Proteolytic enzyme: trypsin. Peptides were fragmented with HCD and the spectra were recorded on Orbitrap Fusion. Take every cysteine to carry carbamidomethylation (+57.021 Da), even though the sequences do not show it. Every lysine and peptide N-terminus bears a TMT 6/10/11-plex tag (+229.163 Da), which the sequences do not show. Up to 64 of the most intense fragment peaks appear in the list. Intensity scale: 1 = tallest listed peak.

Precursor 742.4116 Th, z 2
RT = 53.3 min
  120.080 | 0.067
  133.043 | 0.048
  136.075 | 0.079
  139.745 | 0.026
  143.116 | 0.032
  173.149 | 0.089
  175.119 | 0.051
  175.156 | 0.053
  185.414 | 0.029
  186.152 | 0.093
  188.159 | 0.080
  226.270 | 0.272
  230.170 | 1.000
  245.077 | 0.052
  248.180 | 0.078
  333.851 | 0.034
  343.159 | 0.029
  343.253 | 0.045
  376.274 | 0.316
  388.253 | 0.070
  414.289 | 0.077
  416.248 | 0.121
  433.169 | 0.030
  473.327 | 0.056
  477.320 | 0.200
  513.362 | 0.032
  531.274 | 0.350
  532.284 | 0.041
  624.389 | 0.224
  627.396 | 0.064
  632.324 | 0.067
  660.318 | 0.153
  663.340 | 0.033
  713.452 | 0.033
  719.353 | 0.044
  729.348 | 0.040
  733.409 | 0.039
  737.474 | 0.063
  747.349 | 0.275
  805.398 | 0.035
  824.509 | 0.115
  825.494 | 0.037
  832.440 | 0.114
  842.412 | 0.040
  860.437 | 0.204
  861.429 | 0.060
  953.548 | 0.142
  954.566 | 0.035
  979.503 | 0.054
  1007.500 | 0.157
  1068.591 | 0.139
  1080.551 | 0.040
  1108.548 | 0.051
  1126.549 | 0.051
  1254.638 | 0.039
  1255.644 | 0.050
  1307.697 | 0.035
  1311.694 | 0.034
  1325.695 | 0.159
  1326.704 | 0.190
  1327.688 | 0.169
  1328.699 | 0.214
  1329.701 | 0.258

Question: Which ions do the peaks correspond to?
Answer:
120.080	F immonium
230.170	intact tag
245.077	internal DE
376.274	y1
388.253	a1
416.248	b1
477.320	y2
531.274	b2
624.389	y3
632.324	a3
660.318	b3
719.353	a4
733.409	precursor-H2O²⁺
737.474	y4
747.349	b4
824.509	y5
832.440	a5
860.437	b5
953.548	y6
979.503	a6
1007.500	b6
1080.551	a7
1108.548	b7

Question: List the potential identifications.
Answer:
#1 WDESIFTK: confident, 99%

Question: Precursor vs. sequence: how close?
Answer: The calculated m/z comes out at 742.4135, for an error of -2.5 ppm.

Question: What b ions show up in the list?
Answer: b1, b2, b3, b4, b5, b6 and b7.